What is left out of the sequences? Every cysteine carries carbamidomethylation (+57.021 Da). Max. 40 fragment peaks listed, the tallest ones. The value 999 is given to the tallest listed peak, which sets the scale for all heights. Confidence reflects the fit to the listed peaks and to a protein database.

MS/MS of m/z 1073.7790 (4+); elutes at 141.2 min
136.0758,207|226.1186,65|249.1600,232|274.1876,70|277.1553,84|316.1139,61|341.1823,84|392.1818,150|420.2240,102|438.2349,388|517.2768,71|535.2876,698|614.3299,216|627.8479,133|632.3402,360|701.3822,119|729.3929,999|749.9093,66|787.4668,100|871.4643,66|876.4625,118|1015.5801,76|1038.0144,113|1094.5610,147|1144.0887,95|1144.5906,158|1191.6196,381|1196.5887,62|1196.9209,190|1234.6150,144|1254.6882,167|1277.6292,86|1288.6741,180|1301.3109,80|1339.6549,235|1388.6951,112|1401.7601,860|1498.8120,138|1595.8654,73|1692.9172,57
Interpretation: LYDAELSQMQTHVSDTSVVLSMDNNRNLDLDSIIAEVR
Estimated confidence: 0.90
Modified residues: none; Molecular formula: C180H295N51O66S2; Mass error: +3.1 ppm; Share of listed intensity explained: 24%; Cleavages seen: 11 of 37; Source protein: Keratin, type II cytoskeletal 4 (KRT4, P19013); Species: Homo sapiens; Observed mass: 4291.087 Da
Peaks accounted for:
mz,ion
136.0758,imm(Y)
249.1600,a2
274.1876,y2
277.1553,b2
392.1818,b3
787.4668,y7
871.4643,y15(2+)
1015.5801,y9
1038.0144,y18(2+)
1094.5610,y19(2+)
1144.0887,y20(2+)
1144.5906,y20(2+)+i
1196.5887,y32(3+)
1196.9209,y32(3+)+i
1388.6951,y25(2+)

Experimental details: The sample comes from Homo sapiens. Sample details: material: stimulated saliva; extract: LysC and trypsin digest; method: nano-LC C18 reversed phase, Q Exactive HF, top12 DDA HCD. The experiment used HCD for fragmentation.